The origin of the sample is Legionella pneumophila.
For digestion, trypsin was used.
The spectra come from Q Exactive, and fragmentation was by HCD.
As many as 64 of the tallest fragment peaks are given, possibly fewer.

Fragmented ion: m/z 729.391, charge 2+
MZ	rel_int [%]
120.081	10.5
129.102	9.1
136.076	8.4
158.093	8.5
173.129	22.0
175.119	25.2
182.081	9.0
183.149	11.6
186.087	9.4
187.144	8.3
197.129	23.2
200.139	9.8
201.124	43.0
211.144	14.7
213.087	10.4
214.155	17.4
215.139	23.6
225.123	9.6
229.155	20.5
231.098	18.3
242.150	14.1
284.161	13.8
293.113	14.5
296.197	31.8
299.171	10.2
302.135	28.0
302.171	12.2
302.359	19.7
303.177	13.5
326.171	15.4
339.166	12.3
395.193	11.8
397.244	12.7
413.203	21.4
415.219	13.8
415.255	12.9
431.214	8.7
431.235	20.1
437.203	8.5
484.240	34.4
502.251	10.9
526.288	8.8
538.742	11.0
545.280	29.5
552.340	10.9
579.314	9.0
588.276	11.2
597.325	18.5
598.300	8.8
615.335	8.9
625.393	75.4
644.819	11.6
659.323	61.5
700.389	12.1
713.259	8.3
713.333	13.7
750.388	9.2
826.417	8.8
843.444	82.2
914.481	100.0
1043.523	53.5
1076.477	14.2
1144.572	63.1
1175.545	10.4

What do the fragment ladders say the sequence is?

Given a precursor m/z of 729.391 and a charge of 2+, the neutral mass equals 1456.767 Da.

y-ion ladder, read starting at the C-terminus, from H2O plus a proton (19.018):
y1 175.119: +156.101 = R
y2 303.177: +128.058 = Q
y3 431.235: +128.058 = Q
y4 545.280: +114.045 = N
y5 659.323: +114.043 = N
y7 843.444: +184.121 = a gap that fits A + L/I (order open)
y8 914.481: +71.037 = A
y9 1043.523: +129.042 = E
y10 1144.572: +101.049 = T
Step from the last y ion to MH+: 313.20 = unidentified residues

We read the b series from the N-terminus, starting from a proton (1.007):
b2 201.124: +200.117 = a gap that fits L/I + S, or T + V (order open)
b4 415.255: +214.131 = a gap that fits L/I + T (order open)
b6 615.335: +200.080 = a gap that fits A + E (order open)

The complement of y 1144.572 lies 113.09 from b 201.124: L/I

These steps get as far as [200.117]LTEA[184.121]NNQQR, leaving the gaps open. I and L are not distinguished.

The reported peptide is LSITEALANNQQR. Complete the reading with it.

LS accounts for the 200.117 gap (calc. 200.116).
LA accounts for the 184.121 gap (calc. 184.121).
The peptide's calculated mass is 1456.763 Da.

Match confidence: confident, 99%
Fragment matches:
175.12,y1
303.18,y2
431.24,y3
545.28,y4
659.32,y5
843.44,y7
914.48,y8
1043.52,y9
1144.57,y10
201.12,b2
415.26,b4
615.34,b6
158.09,y1-17
713.33,y6-17
826.42,y7-17
296.20,b3-18
397.24,b4-18
526.29,b5-18
597.33,b6-18
173.13,a2
186.09,internal AN
187.14,internal IT-28
197.13,internal IT-18
213.09,internal TE-18
215.14,internal IT
231.10,internal TE
284.16,internal SIT-18
299.17,internal LAN
302.14,internal TEA
302.17,internal SIT
415.22,internal ITEA
431.21,internal SITE